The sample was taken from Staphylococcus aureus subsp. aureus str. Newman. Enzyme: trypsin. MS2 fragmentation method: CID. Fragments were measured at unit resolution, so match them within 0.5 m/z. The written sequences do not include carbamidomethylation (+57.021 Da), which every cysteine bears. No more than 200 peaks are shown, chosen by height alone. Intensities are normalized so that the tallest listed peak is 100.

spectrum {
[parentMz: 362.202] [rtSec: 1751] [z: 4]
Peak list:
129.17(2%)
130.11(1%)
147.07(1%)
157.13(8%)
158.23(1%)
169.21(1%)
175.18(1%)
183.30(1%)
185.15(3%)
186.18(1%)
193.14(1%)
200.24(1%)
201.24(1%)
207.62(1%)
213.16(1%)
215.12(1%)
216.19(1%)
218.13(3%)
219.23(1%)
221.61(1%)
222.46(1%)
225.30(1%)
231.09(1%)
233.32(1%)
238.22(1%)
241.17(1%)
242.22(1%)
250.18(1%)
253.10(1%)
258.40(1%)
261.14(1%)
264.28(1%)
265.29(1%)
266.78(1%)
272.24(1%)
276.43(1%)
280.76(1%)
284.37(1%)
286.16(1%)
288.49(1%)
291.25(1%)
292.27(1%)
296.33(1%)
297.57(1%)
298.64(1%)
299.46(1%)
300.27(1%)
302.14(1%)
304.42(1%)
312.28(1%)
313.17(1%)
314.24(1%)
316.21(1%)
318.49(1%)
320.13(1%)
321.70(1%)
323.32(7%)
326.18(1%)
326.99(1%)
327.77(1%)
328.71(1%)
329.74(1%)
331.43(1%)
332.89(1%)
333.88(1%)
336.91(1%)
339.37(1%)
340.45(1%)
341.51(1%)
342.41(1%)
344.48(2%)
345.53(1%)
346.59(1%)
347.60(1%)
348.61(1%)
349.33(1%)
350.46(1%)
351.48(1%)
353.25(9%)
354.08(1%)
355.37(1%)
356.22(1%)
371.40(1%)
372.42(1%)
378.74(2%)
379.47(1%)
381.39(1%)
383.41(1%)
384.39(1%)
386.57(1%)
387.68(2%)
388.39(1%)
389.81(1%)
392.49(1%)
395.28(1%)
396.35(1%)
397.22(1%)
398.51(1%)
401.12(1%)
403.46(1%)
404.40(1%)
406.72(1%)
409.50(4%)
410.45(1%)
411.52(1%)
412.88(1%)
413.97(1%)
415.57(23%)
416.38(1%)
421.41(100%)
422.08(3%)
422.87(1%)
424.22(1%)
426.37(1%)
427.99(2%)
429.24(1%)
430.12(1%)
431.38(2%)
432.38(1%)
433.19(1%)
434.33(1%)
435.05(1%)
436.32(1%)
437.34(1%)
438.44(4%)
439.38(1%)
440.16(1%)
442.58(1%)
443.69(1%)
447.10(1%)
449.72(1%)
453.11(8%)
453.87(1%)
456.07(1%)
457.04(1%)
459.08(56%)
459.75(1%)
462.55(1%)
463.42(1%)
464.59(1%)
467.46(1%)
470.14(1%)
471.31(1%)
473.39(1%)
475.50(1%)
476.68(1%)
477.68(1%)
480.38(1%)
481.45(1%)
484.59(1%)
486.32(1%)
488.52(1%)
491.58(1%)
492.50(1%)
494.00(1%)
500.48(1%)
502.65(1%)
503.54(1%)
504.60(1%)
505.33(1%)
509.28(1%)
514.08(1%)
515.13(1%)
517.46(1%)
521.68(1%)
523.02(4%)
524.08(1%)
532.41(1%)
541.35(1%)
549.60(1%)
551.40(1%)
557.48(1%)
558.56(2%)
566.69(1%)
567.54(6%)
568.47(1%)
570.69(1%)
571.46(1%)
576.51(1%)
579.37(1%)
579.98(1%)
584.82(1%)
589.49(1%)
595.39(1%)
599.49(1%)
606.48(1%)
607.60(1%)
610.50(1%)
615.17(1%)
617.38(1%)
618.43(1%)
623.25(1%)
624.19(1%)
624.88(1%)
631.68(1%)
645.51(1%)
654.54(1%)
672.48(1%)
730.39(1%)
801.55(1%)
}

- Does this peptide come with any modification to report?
  Nope.

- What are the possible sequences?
  * AIKEETELGKEAK: 99%

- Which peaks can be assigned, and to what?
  {"157.13": "a2 or b3^2", "185.15": "b2", "218.13": "y2", "323.32": "y6^2", "387.68": "y7^2", "415.57": "y11-H2O^3", "421.41": "y11^3", "438.44": "y8^2", "453.11": "y12-H2O^3", "459.08": "y12^3", "567.54": "y10^2"}

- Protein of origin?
  Adenylate kinase (adk, P65201), residues 38 to 50.

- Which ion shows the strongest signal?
  The peak at m/z 421.41 is assigned to y11^3, which represents the last 11 residues (KEETELGKEAK), charge 3+.